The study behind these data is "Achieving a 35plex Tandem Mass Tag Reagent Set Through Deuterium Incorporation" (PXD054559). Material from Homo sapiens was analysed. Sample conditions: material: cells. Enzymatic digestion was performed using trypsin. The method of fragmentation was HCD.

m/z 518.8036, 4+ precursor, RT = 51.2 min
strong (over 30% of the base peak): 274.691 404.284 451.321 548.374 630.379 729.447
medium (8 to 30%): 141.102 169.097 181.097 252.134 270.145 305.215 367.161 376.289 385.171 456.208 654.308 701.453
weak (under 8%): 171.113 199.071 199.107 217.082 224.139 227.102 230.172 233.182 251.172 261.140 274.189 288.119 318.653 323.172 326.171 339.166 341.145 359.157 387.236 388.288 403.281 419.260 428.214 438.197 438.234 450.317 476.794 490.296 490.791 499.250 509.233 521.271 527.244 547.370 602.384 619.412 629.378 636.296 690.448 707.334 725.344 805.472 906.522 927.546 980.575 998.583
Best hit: [TMTpro]-VPEVPTAPATDAAPK[TMTpro]
Estimated probability: 0.99
Elemental formula: C81[13C]14H156N18[15N]4O28; Intensity explained: 84%; Cleavages seen: 11 of 14; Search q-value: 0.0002; Source protein: Septin-9 (SEPTIN9, Q9UHD8); Location: 172-186; Taxon: Homo sapiens; Precursor neutral mass: 2071.185 Da
Fragment annotation: 141.102: int AP-CO, 169.097: int AP, 171.113: int PT-CO, 181.097: int PT-H2O, 199.071: int TD-H2O, 199.107: int PT, 217.082: int TD, 227.102: int PE, 252.134: int PTA-H2O, 270.145: int PTA, 274.691: y2++, 288.119: int ATD, 305.215: tag ion, 326.171: int PEV, 359.157: int ATDA, 376.289: a1, 385.171: int PATD, 404.284: b1, 438.234: int PTAPA, 451.321: y1, 456.208: int PATDA, 527.244: int PATDAA, 548.374: y2, 602.384: a3, 619.412: y3, 630.379: b3, 690.448: y4, 701.453: a4, 729.447: b4, 805.472: y5, 906.522: y6, 927.546: b6, 980.575: b7-H2O, 998.583: b7